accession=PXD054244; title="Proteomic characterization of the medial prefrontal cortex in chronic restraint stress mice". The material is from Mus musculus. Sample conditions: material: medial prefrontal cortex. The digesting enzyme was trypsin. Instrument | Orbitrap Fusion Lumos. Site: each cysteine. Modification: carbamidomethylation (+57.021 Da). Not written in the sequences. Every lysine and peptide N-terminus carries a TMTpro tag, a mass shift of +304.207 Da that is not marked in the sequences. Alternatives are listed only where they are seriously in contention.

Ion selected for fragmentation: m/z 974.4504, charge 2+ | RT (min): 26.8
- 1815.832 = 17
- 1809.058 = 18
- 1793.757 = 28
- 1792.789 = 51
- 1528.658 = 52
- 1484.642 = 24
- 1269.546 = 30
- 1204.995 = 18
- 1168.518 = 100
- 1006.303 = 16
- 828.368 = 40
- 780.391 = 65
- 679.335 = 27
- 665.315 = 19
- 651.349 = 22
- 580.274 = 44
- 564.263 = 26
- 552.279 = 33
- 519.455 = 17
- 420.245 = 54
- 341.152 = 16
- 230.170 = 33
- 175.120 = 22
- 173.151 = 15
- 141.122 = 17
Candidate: DCVTPNEYTAACSR - 0.99
PTMs: only the fixed ones | Calculated monoisotopic mass: 1946.8787 Da | Mass error: +3.9 ppm | Matched intensity: 66% | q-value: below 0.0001 | From protein: Vacuolar protein sorting-associated protein 28 homolog (Vps28, Q9D1C8) | Residues: 59-72 | Precursor neutral mass: 1946.886 Da | Order taken from the database: P5-E7, A10-S13
What each peak is: 175.120 is y1; 420.245 is b1; 552.279 is a2; 564.263 is y5; 580.274 is b2; 651.349 is a3; 665.315 is y6; 679.335 is b3; 780.391 is b4; 828.368 is y7; 1168.518 is y10; 1269.546 is y11; 1528.658 is y13